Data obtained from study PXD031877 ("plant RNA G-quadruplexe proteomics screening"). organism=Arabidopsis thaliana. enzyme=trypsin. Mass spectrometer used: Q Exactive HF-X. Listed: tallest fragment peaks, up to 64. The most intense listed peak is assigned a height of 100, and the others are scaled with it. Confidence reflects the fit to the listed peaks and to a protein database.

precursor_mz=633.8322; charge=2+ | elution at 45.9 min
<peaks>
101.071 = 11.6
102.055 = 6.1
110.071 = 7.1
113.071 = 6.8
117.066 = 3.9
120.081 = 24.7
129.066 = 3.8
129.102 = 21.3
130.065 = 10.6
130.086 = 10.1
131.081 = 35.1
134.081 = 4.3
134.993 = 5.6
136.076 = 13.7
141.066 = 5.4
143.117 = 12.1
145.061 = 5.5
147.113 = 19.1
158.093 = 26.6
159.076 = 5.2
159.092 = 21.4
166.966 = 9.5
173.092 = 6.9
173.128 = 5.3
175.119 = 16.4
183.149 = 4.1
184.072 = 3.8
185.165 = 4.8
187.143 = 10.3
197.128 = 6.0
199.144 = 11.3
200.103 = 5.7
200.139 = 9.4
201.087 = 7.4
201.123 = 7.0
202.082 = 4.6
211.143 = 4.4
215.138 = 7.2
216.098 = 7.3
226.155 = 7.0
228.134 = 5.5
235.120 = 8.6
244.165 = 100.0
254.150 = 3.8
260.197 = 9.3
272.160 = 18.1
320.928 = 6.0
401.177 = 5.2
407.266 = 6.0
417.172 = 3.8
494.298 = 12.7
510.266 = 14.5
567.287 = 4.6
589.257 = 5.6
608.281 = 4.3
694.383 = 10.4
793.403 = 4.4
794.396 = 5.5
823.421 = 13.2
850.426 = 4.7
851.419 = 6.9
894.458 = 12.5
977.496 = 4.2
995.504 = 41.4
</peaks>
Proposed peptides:
1. (+57.02)-TLTAEAESFLK (moderate)
Peak identities: imm E at 102.055 | imm F at 120.081 | y1-H2O at 129.102 | y1-NH3 at 130.086 | a1 at 131.081 | y1 at 147.113 | b1 at 159.076 | internal TA at 173.092 | internal LT-CO at 187.143 | internal LT-H2O at 197.128 | internal AE at 201.087 | internal LT at 215.138 | a2 at 244.165 | b2-H2O at 254.150 | y2 at 260.197 | b2 at 272.160 | y3 at 407.266 | y4 at 494.298 | y6 at 694.383 | y7 at 823.421 | y8 at 894.458 | y9-H2O at 977.496 | y9 at 995.504